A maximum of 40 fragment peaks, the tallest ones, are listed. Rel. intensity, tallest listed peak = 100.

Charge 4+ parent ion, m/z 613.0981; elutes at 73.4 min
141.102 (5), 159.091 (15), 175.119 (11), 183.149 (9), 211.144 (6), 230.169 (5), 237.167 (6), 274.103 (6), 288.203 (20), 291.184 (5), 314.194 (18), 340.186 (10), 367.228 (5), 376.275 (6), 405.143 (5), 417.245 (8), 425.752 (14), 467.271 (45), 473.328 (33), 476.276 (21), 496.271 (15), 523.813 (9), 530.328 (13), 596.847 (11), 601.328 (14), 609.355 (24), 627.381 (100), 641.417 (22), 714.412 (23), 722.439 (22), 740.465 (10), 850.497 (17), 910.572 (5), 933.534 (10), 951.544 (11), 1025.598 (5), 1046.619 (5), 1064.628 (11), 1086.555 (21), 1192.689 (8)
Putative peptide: [+229.1629]-HEIIQTLQMTDGLIPLEIR (confidence 0.99)
Modified residues: a TMT 6/10/11-plex tag on the N-terminus
Formula: C106[13C]4H186N27[15N]O32S
Calculated monoisotopic mass: 2448.3613 Da
Matched intensity: 75%
Backbone bonds with an ion: 16 of 18
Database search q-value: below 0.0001
Observed mass: 2448.363 Da
Labelled peaks: y1 +R 175.119, y2 +I 288.203, y3 +E 417.245, y4 +L 530.328, y5 +P 627.381, y5^2+ 314.194, y6 +I 740.465, y8 +GL 910.572, y9 +D 1025.598, b1 +[+229.1629]-H 367.228, b2 +E 496.271, b3 +I 609.355, b4 +I 722.439, b5 +Q 850.497, b5^2+ 425.752, b6 +T 951.544, b6^2+ 476.276, b7 +L 1064.628, b8 +Q 1192.689, b8^2+ 596.847, b6-H2O 933.534, b6-H2O^2+ 467.271, b7-H2O 1046.619, b7-H2O^2+ 523.813, int. IP-CO 183.149, int. IP 211.144, int. TDG 274.103, int. PLE 340.186, int. MTDG 405.143, whole tag 230.169
Likely also present: [+229.1629]-AWNIWADIPAPK[+229.1629], 3+, precursor 614.02. Ions: y1 376.275, y2 473.328, b3 601.328, y4 641.417, b4 714.412, b7 1086.555

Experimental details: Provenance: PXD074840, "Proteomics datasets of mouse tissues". Sample from Mus musculus. Sample conditions: strain: C57BL/6N; sex: male and female mixed in TMT set. Protease for the digest: trypsin. The instrument was Orbitrap Exploris 240, and the fragmentation method was HCD.